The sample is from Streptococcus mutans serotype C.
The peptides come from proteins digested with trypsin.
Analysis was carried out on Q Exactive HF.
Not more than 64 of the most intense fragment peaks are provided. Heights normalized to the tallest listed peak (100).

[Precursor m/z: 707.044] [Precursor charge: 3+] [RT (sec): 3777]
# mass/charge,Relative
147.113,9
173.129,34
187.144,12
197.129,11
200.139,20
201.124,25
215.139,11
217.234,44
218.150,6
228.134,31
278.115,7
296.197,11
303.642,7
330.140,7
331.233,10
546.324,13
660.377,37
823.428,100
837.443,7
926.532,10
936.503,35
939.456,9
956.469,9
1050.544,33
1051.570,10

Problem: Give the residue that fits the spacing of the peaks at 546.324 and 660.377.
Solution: The gap amounts to 114.053; the matching residue is asparagine (N) at residue mass 114.043.

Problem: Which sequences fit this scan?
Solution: ITVQQNTGNLNIYNSQIAK
Reliability: 99%

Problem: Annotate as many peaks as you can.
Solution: 823.428 y7+ | 660.377 y6+ | 936.503 y8+ | 1050.544 y9+ | 228.134 int(VQ) | 201.124 y2-NH3+ | 200.139 y2-H2O+ | 546.324 y5+ | 187.144 a2+ | 197.129 b2-H2O+ | 296.197 b3-H2O+ | 215.139 b2+ | 1051.570 b10-H2O+ | 331.233 y3+ | 147.113 y1+ | 956.469 b9+ | 939.456 b9-NH3+ | 330.140 int(NSQ) | 278.115 int(YN) | 218.150 y2+

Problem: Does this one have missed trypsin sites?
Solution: Missed sites: 0.

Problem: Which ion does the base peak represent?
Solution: m/z 823.428 is identified as y7+, representing the last 7 residues (YNSQIAK), charge 1+.

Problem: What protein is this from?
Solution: DUF4097 family beta strand repeat protein (IGS65_000250, A0AAX1K2D8), residues 157 to 175.

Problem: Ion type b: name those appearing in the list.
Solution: b2 and b9.